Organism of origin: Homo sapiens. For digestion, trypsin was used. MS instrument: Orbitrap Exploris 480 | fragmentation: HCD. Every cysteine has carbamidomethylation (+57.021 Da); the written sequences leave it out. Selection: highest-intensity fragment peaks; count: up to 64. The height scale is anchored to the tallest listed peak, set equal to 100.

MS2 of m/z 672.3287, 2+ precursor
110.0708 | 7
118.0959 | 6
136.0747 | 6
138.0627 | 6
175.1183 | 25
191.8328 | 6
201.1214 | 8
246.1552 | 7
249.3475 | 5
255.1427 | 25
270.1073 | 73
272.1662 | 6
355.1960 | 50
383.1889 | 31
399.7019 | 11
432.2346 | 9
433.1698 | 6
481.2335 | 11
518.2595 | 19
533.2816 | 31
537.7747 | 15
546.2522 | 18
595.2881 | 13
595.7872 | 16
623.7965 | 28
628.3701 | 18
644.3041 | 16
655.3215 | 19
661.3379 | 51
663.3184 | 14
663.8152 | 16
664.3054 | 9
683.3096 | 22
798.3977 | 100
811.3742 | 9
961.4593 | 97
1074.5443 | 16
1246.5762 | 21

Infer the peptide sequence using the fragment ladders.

Precursor m/z = 672.3287, charge = 2+, neutral mass = 1342.643 Da.

Reading from the C-terminal end, the y series starts at water plus a proton (19.018):
y1 175.1183: +156.1005 = R
y2 246.1552: +71.0369 = A
y3 432.2346: +186.0794 = W
y4 533.2816: +101.0470 = T
y5 661.3379: +128.0563 = Q
y6 798.3977: +137.0598 = H
y7 961.4593: +163.0616 = Y
y8 1074.5443: +113.0850 = L/I
Delta mass, final y ion to intact peptide (MH+): 269.11 = unidentified residues

b series from the N-terminal end, starting value H+ (1.007):
b? 270.1073: +269.1000 = unidentified residues
b? 383.1889: +113.0816 = L/I
b? 546.2522: +163.0633 = Y
b? 683.3096: +137.0574 = H
b? 811.3742: +128.0646 = Q

That gives [gap 269.1000]LYHQTWAR; these steps do not settle the rest. L = Leu or Ile.

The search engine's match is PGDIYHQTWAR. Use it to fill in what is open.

PGD weighs 269.101, for the gap of 269.1000.
Total: 1342.642 Da calculated, 1342.643 Da from the precursor.

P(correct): 0.99
Matched peaks:
110.0708 imm. H
136.0747 imm. Y
175.1183 y1
246.1552 y2
270.1073 b3
355.1960 a4
383.1889 b4
399.7019 y6^2
432.2346 y3
481.2335 y7^2
518.2595 a5
533.2816 y4
537.7747 y8^2
546.2522 b5
595.2881 y9^2
595.7872 y9^2 M+1
623.7965 y10^2
655.3215 a6
661.3379 y5
663.3184 prec-H2O^2
663.8152 prec-NH3^2
683.3096 b6
798.3977 y6
811.3742 b7
961.4593 y7
1074.5443 y8